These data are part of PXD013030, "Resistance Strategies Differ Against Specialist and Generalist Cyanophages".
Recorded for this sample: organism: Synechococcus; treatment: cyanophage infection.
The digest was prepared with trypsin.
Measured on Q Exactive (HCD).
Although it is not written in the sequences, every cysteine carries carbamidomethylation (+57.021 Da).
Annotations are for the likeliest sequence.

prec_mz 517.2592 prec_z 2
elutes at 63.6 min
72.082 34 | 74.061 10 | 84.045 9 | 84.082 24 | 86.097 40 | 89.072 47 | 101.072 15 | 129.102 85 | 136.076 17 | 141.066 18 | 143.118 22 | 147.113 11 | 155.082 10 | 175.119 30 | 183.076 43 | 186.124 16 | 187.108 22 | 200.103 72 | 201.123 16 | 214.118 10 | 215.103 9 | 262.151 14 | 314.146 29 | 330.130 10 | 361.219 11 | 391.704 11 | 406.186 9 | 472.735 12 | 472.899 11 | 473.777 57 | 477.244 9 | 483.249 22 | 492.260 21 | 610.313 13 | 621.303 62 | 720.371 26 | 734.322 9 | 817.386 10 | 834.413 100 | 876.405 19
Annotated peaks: y7 834.41; b2 200.10; y5 621.30; b2-NH3 183.08; immonium V 72.08; y1 175.12; b3 314.15; y6 720.37; internal VS 187.11; y4 492.26; internal NV-CO 186.12; immonium Q 101.07; y2 262.15; y8-H2O(2+) 472.74; y3 361.22; y7-NH3 817.39; internal NV 214.12; immonium E-H2O 84.05
Interpretation: AQNVEMVSR 99%
Modifications: none; Calculated mass: 1032.5022 Da; Mass error: +1.6 ppm; Bond coverage: 7 of 8; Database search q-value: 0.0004; Measured neutral mass: 1032.504 Da